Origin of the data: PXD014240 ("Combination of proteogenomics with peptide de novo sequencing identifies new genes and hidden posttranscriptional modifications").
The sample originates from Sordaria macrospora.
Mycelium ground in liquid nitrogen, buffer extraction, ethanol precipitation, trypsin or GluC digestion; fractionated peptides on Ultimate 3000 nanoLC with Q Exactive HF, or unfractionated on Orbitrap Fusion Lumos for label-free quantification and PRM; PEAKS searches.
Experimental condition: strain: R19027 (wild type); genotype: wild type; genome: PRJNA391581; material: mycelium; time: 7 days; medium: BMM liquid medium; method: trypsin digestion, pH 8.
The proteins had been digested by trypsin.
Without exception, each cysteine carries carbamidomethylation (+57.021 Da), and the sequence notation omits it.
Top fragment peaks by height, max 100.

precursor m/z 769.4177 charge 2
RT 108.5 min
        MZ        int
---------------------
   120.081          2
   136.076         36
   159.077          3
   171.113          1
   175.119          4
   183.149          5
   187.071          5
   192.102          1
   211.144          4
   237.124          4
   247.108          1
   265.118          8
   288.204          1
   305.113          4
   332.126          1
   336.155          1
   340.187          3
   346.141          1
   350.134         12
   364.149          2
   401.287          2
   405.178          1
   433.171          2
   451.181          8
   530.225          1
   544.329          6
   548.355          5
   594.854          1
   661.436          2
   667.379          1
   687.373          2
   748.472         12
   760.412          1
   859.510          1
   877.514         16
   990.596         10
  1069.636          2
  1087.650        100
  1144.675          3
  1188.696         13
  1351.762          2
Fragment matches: 1087.650 [y9]; 136.076 [imm(Y)]; 877.514 [y7]; 1188.696 [y10]; 748.472 [y6]; 350.134 [b3]; 990.596 [y8]; 265.118 [YT internal]; 451.181 [b4]; 544.329 [y9++]; 183.149 [PL-CO internal]; 548.355 [y4]; 187.071 [b2]; 211.144 [PL internal]; 175.119 [y1]; 237.124 [YT-CO internal]; 159.077 [a2]; 340.187 [PLE internal]; 401.287 [y3]; 661.436 [y5]; 433.171 [b4-H2O]; 120.081 [imm(F)]; 1351.762 [y11]; 1069.636 [y9-H2O]; 687.373 [PLESLF internal]; 760.412 [precursor-H2O++]; 288.204 [y2]; 667.379 [y11-H2O++]; 247.108 [YT-H2O internal]; 594.854 [y10++]; 332.126 [b3-H2O]; 336.155 [AYT internal]; 859.510 [y7-H2O]; 530.225 [b5-H2O]
Candidates:
* DAYTPLESLFLLR [0.99]
Mods: none | Precursor error: +1.3 ppm | Bond coverage: 11 of 12 | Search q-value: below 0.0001 | Protein's organism: Sordaria macrospora | Neutral mass: 1536.821 Da | Order not shown by the fragments: D1-A2